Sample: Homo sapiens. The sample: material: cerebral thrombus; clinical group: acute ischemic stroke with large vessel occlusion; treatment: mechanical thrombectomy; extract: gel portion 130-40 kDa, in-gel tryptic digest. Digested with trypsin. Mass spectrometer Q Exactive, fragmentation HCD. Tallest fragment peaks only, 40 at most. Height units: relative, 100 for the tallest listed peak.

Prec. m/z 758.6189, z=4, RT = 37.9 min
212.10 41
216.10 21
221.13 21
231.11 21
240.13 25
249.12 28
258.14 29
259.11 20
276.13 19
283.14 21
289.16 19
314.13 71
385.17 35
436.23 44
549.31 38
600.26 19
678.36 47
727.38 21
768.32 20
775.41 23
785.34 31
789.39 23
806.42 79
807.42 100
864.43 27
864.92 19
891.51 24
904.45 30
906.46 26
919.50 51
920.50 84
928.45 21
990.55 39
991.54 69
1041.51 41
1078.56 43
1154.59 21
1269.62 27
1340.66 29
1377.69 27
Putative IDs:
- QNDLEANVQFQQYLADLHEAETWIR, probability 0.90
PTMs: none; Elemental formula: C134H199N37O44; Theoretical neutral mass: 3030.4472 Da; Bonds covered: 9 of 24; Protein: Spectrin alpha chain, erythrocytic 1 (SPTA1, P02549); Protein positions: 892-916; Precursor neutral mass: 3030.446 Da; Residues whose order the peaks leave open: Q1-E5, A6-N7, V8-Y13, A20-R25
Peak annotations:
* 775.41 = y(6)+
* 904.45 = y(7)+
* 1041.51 = y(8)+
* 1154.59 = y(9)+
* 1269.62 = y(10)+
* 1340.66 = y(11)+
* 727.38 = y(12)++
* 600.26 = b(5)+
* 785.34 = b(7)+
* 928.45 = y(15)-NH3++
* 768.32 = b(7)-NH3+